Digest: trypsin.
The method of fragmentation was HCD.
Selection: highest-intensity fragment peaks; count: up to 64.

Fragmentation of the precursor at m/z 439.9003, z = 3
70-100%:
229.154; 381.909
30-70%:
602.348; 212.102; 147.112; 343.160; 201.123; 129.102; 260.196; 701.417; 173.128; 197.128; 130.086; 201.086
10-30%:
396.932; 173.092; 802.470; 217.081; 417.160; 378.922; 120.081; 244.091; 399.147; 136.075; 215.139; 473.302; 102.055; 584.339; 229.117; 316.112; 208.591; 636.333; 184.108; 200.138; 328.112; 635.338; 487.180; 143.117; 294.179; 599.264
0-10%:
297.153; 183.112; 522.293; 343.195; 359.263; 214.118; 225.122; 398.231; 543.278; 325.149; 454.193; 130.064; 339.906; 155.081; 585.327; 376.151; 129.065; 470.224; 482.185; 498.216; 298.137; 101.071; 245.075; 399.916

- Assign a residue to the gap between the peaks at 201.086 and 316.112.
  The gap is 115.026, which matches aspartate (D), residue mass 115.027.

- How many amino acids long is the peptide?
  The peptide is 12 residues long.

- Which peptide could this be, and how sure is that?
  AEDTVTVENVLK (99%)

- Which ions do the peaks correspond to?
  102.055 [immonium E]; 129.102 [y1-H2O]; 130.086 [y1-NH3]; 147.112 [y1]; 173.092 [a2]; 201.086 [b2]; 260.196 [y2]; 316.112 [b3]; 325.149 [internal VEN-H2O]; 343.160 [internal VEN]; 359.263 [y3]; 399.147 [b4-H2O]; 417.160 [b4]; 473.302 [y4]; 498.216 [b5-H2O]; 584.339 [y5-H2O]; 585.327 [y5-NH3]; 599.264 [b6-H2O]; 602.348 [y5]; 701.417 [y6]; 802.470 [y7]

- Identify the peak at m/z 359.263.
  You are looking at y3 at m/z 359.263, which corresponds to the last 3 residues (VLK), charge 1+.

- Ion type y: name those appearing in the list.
  y1, y2, y3, y4, y5, y6 and y7.

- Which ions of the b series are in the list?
  b2, b3 and b4.